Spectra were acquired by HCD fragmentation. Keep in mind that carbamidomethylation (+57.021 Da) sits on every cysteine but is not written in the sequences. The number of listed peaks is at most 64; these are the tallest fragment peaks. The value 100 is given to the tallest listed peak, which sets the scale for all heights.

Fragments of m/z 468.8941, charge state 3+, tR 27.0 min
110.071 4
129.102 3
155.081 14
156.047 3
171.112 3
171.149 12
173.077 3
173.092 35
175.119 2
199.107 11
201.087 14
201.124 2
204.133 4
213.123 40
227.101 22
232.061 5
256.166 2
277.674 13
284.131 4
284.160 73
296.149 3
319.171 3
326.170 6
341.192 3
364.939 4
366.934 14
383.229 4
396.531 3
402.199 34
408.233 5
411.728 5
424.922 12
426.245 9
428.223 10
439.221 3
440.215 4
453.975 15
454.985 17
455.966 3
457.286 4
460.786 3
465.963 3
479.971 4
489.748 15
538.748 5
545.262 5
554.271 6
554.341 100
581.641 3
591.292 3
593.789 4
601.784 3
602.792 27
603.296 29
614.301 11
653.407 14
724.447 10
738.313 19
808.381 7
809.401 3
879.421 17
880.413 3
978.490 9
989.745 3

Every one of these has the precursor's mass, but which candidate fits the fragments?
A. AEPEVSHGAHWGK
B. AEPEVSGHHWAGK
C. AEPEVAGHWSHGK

C
Matched b and y ions per candidate: 8 for A, 8 for B and 12 for C.

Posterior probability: 0.99
What each peak is: imm. H at 110.071, y1-H2O at 129.102, a2 at 173.092, b2 at 201.087, y2 at 204.133, internal PEV at 326.170, y3 at 341.192, y11³⁺ at 402.199, y4 at 428.223, y8²⁺ at 440.215, y9²⁺ at 489.748, y10-H2O²⁺ at 545.262, y10²⁺ at 554.271, y11-H2O²⁺ at 593.789, y11²⁺ at 602.792, y11²⁺+i at 603.296, y5 at 614.301, y7 at 808.381, y8 at 879.421, y9 at 978.490